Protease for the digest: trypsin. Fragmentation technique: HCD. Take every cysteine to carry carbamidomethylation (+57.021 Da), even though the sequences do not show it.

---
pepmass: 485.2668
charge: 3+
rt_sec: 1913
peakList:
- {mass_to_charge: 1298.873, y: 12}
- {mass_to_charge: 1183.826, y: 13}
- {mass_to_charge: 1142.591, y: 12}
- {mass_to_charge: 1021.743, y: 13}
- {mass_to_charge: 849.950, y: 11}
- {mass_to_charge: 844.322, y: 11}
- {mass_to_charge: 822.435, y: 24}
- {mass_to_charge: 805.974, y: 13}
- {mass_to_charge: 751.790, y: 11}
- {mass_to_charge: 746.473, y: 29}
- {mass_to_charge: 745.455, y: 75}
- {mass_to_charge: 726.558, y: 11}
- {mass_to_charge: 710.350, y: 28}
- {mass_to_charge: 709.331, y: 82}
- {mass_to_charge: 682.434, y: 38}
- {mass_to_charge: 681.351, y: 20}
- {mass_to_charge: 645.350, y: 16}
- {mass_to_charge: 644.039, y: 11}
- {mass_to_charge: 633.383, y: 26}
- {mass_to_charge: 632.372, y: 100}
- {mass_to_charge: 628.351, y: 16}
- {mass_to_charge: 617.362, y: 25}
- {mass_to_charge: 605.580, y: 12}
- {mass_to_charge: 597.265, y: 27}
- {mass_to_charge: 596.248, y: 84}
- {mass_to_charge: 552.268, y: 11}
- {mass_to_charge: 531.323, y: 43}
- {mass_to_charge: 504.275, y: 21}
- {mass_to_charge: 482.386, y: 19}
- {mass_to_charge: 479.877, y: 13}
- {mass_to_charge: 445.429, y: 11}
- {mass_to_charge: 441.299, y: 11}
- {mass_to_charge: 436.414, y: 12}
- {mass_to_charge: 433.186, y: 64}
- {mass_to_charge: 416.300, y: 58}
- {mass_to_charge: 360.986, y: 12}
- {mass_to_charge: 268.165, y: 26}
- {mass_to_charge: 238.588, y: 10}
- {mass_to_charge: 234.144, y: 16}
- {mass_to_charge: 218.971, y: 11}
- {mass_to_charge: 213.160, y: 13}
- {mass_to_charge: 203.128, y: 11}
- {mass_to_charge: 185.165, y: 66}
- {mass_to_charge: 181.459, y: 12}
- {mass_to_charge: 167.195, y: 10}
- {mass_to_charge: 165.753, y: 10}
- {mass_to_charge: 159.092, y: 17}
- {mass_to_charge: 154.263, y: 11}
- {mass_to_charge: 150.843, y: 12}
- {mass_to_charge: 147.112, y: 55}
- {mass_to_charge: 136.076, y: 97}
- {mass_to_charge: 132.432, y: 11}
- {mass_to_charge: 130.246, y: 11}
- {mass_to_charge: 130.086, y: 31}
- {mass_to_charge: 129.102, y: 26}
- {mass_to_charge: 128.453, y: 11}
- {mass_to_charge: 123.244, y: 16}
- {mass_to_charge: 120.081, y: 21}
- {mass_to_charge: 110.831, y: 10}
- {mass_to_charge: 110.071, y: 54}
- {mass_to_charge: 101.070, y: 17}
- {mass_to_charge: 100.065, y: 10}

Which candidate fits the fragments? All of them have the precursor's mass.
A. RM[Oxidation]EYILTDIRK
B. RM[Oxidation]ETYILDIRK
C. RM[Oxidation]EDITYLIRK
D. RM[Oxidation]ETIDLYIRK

Answer: A (RM[Oxidation]EYILTDIRK). Matched b and y ions by option: 8 for A, 4 for B, 3 for C and 3 for D.

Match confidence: 99%
Fragment annotation:
y1	147.11
y3	416.30
y4	531.32
y5	632.37
y6	745.46
b3	433.19
b4	596.25
b5	709.33
y1-H2O	129.10
y1-NH3	130.09
imm(Y)	136.08